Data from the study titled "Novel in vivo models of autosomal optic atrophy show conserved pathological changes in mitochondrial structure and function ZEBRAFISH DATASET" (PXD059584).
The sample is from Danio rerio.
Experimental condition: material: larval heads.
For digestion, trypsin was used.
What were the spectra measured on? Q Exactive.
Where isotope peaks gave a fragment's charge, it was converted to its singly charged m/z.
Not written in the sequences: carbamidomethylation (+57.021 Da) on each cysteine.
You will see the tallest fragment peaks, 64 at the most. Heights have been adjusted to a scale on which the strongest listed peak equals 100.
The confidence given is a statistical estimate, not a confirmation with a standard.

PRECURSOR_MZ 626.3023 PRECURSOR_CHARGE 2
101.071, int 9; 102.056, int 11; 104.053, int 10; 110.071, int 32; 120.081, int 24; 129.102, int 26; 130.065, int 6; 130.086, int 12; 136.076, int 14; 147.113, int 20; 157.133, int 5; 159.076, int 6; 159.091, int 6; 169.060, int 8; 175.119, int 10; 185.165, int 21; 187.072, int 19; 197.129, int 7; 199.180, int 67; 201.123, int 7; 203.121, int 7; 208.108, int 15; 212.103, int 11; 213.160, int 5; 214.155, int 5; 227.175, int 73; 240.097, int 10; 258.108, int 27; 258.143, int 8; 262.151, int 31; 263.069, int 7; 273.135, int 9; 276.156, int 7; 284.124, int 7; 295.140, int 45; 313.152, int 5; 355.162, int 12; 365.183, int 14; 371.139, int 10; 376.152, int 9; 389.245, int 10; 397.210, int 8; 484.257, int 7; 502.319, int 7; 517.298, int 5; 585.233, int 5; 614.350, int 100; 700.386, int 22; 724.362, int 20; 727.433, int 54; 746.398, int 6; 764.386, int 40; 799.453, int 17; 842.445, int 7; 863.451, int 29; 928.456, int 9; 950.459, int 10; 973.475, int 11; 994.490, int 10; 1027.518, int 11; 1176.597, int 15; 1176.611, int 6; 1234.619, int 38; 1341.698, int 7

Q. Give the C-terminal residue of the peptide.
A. Lysine (K).

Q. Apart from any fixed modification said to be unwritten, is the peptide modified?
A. Yes, the peptide carries oxidation on M7.

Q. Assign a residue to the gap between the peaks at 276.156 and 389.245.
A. Here the gap is 113.089, a match for leucine or isoleucine (L/I) with its residue mass of 113.084.

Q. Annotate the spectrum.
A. 147.113 = y1 | 276.156 = y2 | 389.245 = y3 | 502.319 = y4 | 764.386 = y6 | 863.451 = y7 | 994.490 = y8 | 187.072 = b2 | 258.108 = b3 | 129.102 = y1-H2O | 130.086 = y1-NH3 | 258.143 = y2-H2O | 700.386 = y6-CH4SO | 799.453 = y7-CH4SO | 169.060 = b2-H2O | 240.097 = b3-H2O | 371.139 = b4-H2O | 585.233 = b6-H2O | 102.056 = a1 | 159.076 = a2 | 376.152 = DM[Oxidation]L internal | 104.053 = imm M

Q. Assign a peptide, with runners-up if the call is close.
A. EGAMVDM[Oxidation]LLEK 99%

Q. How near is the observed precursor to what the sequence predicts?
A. A theoretical m/z of 626.3016 puts the error at +1.1 ppm.

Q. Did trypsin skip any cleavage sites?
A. Zero missed sites.